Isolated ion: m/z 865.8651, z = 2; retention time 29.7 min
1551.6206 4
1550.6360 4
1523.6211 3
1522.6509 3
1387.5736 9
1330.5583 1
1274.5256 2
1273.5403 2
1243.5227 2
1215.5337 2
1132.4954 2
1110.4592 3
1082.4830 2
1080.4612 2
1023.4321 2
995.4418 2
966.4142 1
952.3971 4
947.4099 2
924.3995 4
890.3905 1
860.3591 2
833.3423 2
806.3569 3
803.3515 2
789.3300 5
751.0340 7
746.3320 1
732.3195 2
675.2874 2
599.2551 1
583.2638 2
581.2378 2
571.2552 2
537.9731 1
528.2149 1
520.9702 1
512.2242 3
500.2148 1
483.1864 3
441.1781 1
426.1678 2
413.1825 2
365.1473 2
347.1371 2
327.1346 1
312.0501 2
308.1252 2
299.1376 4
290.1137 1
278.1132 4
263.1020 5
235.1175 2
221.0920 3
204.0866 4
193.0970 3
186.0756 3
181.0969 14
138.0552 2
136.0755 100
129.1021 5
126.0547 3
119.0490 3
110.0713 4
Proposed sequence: SGYGYAPHGGYYGGYY-[-0.9840]
P(correct): 0.99
Chemical formula: C83H99N19O23 | Monoisotopic mass: 1729.7161 Da | Precursor error: -0.3 ppm | Explained intensity: 64% | Order not fixed by the main ion series: S1-Y3, P7-H8
Fragment annotation:
110.0713  H immonium
136.0755  Y immonium
181.0969  y1
193.0970  GY-CO internal
221.0920  GY internal
278.1132  GYG internal
290.1137  b3-H2O
308.1252  b3
327.1346  YY internal
347.1371  b4-H2O
365.1473  b4
441.1781  GYGY internal
500.2148  a5
512.2242  PHGGY internal
528.2149  b5
571.2552  a6
581.2378  b6-H2O
599.2551  b6
833.3423  b8
890.3905  b9
947.4099  b10
1110.4592  b11
1132.4954  y10
1273.5403  b12
1330.5583  b13
1387.5736  b14
1522.6509  a15
1550.6360  b15

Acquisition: Origin (species): Diaphorina citri. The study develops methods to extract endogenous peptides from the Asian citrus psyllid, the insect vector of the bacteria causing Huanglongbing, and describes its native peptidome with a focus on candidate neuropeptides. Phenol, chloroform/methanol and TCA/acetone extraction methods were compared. The peptides were measured without protease digestion. Run on Orbitrap Fusion Lumos.